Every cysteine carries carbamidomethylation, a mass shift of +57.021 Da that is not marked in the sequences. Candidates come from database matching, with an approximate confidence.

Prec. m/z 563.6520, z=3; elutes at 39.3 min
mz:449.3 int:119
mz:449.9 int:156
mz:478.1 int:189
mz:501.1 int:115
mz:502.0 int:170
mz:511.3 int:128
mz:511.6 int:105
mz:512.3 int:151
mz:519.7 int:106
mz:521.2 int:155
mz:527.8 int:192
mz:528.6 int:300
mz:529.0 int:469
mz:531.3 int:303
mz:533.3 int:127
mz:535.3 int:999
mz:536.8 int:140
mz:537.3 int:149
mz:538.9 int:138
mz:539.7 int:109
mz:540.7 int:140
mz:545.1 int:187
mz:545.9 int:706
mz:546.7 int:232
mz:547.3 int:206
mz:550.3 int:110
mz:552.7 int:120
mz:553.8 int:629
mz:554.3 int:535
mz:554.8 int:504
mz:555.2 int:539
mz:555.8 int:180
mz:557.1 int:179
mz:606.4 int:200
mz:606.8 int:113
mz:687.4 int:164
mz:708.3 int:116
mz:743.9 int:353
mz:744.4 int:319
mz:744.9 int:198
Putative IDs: {"AVVVAKETVGSLGGM(+15.99)VR": "fairly confident"}
Molecular formula: C72H129N21O23S; Precursor error: +3.0 ppm; Bond coverage: 3 of 16; Observed mass: 1687.934 Da; Order taken from the database: A1-V9, G10-L12, G14-R17
Fragment matches: 449.3 b(9)(2+) | 478.1 y(4) or b(10)(2+) | 535.3 y(5) | 550.3 b(6)-H2O | 606.4 b(13)(2+)

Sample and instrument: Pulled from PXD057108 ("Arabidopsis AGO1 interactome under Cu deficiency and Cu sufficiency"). The sample was obtained from Arabidopsis thaliana. Sample conditions: strain: Col-0; material: seedlings; time: 12 days growth; extract: Strep-Tactin affinity purification of TST-AGO1 complexes. Protease: trypsin. Instrument used: Orbitrap Fusion. Fragmentation used: CID. Expect fragment mass errors of up to 0.5 m/z.